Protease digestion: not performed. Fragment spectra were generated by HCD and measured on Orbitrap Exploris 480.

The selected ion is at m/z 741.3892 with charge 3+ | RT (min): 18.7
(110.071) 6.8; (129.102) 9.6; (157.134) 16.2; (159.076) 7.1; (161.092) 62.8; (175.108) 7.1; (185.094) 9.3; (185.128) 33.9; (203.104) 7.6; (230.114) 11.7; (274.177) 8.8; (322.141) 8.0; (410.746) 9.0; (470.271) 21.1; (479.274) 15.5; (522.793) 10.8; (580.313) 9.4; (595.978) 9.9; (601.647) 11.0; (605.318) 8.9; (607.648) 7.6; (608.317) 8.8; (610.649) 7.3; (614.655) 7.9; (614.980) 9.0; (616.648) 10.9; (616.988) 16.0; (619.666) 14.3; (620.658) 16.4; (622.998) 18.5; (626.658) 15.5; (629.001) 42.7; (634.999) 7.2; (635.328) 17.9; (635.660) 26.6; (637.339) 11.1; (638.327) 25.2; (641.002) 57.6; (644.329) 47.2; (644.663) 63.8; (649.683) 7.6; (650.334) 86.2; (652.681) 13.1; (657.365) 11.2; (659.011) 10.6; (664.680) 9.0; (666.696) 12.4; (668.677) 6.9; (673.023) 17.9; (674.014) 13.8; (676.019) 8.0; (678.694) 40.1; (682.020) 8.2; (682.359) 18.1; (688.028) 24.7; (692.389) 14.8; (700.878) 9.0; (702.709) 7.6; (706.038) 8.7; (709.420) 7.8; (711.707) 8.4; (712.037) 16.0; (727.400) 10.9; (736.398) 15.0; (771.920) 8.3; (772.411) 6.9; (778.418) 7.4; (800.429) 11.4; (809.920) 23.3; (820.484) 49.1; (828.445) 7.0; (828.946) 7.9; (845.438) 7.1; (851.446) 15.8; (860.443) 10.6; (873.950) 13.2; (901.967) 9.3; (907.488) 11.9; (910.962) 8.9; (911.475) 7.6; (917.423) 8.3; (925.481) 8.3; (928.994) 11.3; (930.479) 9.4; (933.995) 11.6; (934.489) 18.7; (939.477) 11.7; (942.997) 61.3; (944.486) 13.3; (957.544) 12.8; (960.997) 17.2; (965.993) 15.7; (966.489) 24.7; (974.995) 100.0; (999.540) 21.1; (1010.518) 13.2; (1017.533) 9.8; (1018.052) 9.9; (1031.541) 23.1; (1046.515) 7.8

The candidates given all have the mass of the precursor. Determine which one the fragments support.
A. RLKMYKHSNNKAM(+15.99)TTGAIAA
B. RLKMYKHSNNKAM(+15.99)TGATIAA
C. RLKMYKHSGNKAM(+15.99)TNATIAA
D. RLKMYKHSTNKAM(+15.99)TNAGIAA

Final answer: A, RLKMYKHSNNKAM(+15.99)TTGAIAA. b and y ions matched in the spectrum: 16 for A, 14 for B, 11 for C and 11 for D.

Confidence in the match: confident
What each peak is: y2+ = 161.092; y3+ = 274.177; b5+ = 692.389; b6+ = 820.484; b6++ = 410.746; b7+ = 957.544; b7++ = 479.274; b8++ = 522.793; b11++ = 700.878; b12++ = 736.398; b13++ = 809.920; b14++ = 860.443; b15++ = 910.962; b16++ = 939.477; b17++ = 974.995; b18++ = 1031.541; y11-H2O+ = 1046.515; b7-H2O++ = 470.271; b12-H2O++ = 727.400; b14-H2O++ = 851.446; b15-H2O++ = 901.967; b16-H2O++ = 930.479; b17-H2O++ = 965.993; b17-NH3++ = 966.489; int(TGA) = 230.114; immonium H = 110.071